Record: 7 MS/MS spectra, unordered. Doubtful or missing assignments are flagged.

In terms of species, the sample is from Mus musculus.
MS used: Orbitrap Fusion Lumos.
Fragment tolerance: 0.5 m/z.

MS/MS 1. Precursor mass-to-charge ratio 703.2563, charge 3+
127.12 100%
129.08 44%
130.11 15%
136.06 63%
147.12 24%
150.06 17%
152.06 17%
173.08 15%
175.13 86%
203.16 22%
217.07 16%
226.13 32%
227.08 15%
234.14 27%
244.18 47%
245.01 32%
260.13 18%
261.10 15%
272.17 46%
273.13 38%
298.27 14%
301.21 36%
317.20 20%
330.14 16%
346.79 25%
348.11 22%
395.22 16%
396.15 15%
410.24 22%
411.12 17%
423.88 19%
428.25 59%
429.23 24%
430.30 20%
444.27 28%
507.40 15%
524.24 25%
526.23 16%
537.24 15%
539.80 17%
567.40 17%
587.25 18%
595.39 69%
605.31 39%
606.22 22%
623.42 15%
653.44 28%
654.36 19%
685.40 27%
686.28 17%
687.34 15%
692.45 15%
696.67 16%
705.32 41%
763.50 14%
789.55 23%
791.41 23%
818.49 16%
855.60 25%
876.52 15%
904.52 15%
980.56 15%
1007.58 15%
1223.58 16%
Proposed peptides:
  AMGDEDS[Phospho]DESGGGS[Phospho]PKPSPK (60%)
  AMGDEDSDES[Phospho]GGGS[Phospho]PKPSPK (20%)
  AMGDEDS[Phospho]DES[Phospho]GGGSPKPSPK (15%)
Same sequence; the site is what is uncertain.
Peak annotations for the leading candidate:
ion	m/z
a2	175.13
y4	428.25
y2	244.18
y1-H2O	129.08
y2-H2O	226.13
y6	653.44
y1	147.12
y4 isotope	429.23
b2	203.16
y4-H2O	410.24
b3	260.13
y11++	539.80
b12-H3PO4++	567.40
y16-H3PO4++	818.49
y18-H3PO4++	904.52
y11-H3PO4	980.56

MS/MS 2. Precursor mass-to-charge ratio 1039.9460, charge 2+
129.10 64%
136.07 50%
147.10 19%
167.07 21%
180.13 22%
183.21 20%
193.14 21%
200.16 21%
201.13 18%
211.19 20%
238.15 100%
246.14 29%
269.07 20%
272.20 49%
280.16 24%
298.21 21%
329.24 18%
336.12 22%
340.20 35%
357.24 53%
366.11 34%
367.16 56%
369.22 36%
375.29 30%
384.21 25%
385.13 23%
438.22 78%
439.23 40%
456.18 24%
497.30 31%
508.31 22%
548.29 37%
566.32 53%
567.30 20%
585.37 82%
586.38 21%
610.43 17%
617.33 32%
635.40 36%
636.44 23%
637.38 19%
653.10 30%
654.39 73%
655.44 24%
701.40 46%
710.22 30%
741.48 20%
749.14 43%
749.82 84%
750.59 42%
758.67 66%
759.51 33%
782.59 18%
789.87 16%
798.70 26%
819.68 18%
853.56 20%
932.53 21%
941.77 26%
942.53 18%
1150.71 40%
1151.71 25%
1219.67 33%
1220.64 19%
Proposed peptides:
  S[Phospho]PAEAKS[Phospho]PAEAKS[Phospho]PIEVK (99%)
Intensity explained: 37%
Peak annotations:
ion	m/z
b3-H3PO4	238.15
y5	585.37
b5-H3PO4	438.22
y6-H3PO4	654.39
y1-H2O	129.10
b4-H3PO4	367.16
b6-H3PO4	566.32
y11-H3PO4	1150.71
y3	375.29
y2	246.14
y6-H3PO4 isotope	655.44
b3	336.12
a5	508.31
b2-H3PO4	167.07
y5 isotope	586.38
y8-H3PO4	853.56
b6-H3PO4 isotope	567.30
y1	147.10
y7-H3PO4	782.59

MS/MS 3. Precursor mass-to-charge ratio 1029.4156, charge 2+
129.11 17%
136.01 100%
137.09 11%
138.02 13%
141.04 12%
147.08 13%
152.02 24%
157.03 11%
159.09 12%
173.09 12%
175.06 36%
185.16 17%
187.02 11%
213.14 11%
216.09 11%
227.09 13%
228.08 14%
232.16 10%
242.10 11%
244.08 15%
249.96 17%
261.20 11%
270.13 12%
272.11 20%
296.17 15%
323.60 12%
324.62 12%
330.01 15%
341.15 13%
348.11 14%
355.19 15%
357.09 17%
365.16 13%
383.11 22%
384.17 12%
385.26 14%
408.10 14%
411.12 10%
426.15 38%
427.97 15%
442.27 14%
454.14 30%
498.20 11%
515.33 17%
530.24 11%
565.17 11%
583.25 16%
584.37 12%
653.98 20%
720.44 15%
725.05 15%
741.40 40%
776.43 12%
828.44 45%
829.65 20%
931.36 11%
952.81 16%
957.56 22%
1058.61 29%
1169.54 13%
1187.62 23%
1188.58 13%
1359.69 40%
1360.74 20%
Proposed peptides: unidentified

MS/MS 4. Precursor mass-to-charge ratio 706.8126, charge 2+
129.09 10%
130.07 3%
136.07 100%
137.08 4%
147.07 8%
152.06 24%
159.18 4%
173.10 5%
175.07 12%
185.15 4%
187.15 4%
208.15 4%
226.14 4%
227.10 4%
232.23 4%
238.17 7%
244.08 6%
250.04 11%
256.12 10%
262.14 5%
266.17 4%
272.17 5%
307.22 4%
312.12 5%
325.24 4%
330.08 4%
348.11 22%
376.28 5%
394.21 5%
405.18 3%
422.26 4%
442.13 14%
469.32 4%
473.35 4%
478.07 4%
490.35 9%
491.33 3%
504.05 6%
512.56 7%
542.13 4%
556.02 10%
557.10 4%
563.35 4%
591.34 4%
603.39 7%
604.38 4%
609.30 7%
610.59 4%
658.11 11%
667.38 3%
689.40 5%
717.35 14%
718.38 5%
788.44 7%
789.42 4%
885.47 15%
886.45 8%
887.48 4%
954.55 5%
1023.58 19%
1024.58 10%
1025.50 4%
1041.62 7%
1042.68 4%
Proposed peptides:
  SSVSS[Phospho]PANLNNSR (85%)
  SSVS[Phospho]SPANLNNSR (10%)
Same sequence; the site is what is uncertain.
Intensity explained: 28%
Peak annotations for the leading candidate:
ion	m/z
y8	885.47
y6	717.35
b2 or y1	175.07
parent-H3PO4++	658.11
b3-H2O	256.12
y4	490.35
a2	147.07
y8 isotope	886.45
y5	603.39
y10-H3PO4	1041.62
y7	788.44
y2-H2O	244.08
y6 isotope	718.38
y2	262.14
y9-H3PO4	954.55
y3	376.28
y7 isotope	789.42
y10-H3PO4 isotope	1042.68
y4 isotope	491.33

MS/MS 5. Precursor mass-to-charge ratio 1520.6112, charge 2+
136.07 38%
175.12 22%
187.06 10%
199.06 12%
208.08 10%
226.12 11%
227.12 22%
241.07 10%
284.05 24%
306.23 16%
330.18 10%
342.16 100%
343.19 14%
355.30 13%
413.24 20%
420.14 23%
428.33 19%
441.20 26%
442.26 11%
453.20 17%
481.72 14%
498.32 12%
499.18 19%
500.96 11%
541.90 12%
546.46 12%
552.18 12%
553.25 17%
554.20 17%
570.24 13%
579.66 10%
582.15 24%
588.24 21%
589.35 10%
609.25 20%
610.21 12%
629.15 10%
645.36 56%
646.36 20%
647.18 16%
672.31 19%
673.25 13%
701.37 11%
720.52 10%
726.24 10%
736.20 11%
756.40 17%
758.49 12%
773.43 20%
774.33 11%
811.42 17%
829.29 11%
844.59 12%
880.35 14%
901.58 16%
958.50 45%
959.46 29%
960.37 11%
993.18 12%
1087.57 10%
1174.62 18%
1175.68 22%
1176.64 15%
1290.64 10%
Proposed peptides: none found

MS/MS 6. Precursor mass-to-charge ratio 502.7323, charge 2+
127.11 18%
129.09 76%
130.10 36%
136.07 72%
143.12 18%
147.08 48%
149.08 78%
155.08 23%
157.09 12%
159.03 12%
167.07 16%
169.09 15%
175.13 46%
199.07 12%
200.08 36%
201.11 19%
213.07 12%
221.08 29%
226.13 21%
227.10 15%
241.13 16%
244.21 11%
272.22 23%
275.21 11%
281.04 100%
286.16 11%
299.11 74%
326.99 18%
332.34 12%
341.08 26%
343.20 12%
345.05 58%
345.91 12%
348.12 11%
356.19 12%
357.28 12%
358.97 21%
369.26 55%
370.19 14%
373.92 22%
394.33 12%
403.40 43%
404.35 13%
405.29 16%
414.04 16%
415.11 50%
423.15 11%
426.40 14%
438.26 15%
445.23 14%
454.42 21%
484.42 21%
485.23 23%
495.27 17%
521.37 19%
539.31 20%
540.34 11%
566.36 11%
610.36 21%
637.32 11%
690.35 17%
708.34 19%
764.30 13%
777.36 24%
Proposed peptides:
  AAGPATS[Phospho]PPR (95%)
Intensity explained: 22%
Peak annotations:
ion	m/z
y3	369.26
y1	175.13
y7++	403.40
b3	200.08
y2	272.22
y6-H3PO4	610.36
y5-H3PO4	539.31
y6	708.34
b2	143.12
y4-H3PO4	438.26
y3 isotope	370.19
y8-H3PO4	764.30
y1-H2O	157.09
y5	637.32

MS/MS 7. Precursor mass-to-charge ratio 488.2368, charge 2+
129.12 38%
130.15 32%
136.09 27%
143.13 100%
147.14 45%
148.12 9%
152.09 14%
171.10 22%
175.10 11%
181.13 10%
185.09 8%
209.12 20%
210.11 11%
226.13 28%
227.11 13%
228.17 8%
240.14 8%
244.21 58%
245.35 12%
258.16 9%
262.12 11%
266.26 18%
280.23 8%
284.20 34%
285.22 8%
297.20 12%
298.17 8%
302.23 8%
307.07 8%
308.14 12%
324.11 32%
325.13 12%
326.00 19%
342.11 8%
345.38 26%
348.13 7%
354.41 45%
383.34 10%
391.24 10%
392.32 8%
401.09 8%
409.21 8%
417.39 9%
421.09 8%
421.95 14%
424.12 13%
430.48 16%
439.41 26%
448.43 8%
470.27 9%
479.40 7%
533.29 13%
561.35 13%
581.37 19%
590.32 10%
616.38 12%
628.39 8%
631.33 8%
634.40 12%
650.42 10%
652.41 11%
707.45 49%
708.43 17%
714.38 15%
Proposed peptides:
  GLGS[Phospho]PTVHK (98%)
Intensity explained: 41%
Peak annotations:
ion	m/z
a2	143.13
y7-H3PO4	707.45
y7-H3PO4++	354.41
y1	147.14
y1-H2O	129.12
y2	284.20
parent-H3PO4++	439.41
b2	171.10
y5	581.37
y2-H2O	266.26
y7-H3PO4 isotope	708.43
b4-H3PO4	297.20
y6-H3PO4	650.42
y3	383.34
parent-H2O++	479.40